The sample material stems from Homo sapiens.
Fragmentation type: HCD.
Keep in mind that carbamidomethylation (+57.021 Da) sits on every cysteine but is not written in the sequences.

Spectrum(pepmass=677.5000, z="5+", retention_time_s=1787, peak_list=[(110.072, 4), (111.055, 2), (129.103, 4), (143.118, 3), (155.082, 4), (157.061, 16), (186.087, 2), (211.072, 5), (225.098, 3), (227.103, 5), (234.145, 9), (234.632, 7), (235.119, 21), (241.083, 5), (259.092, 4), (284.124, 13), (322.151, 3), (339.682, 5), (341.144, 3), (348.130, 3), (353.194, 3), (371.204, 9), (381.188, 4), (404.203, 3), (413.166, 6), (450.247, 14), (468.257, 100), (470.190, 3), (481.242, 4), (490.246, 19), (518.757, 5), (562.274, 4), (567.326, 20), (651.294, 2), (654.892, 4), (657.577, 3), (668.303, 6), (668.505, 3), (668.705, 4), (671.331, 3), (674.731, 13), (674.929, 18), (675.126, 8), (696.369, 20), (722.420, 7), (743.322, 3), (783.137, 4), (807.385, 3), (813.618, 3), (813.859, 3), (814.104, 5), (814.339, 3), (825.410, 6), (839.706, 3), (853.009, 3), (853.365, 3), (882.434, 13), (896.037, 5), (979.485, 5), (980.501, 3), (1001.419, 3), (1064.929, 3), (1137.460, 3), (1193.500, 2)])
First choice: (ac)-AHLTCEAGQGIPEGTCHAAQESGPGEEVPHSK, probable
Molecular formula: C139H215N43O52S2 | Calculated monoisotopic mass: 3382.4943 Da | Matched intensity: 67% | Protein: KN motif and ankyrin repeat domain-containing protein 4 (KANK4, Q5T7N3) | Position in protein: 710-741 | Species: Homo sapiens
Annotated peaks: {"y2": 234.145, "y3": 371.204, "y4": 468.257, "y4++": 234.632, "y5": 567.326, "y6": 696.369, "y7": 825.410, "y8": 882.434, "y9": 979.485, "y9++": 490.246, "y10++": 518.757, "y11++": 562.274, "y1-H2O": 129.103, "y3-H2O": 353.194, "y4-H2O": 450.247, "y6-H2O++": 339.682, "y7-H2O++": 404.203, "y9-H2O++": 481.242, "internal GP": 155.082, "internal GQ": 186.087, "internal HS": 225.098, "internal PE": 227.103, "internal PH": 235.119, "internal EE-H2O": 241.083, "internal EE": 259.092, "internal PEG": 284.124, "internal PHS": 322.151, "internal GPGE": 341.144, "internal PGEE": 413.166, "imm H": 110.072}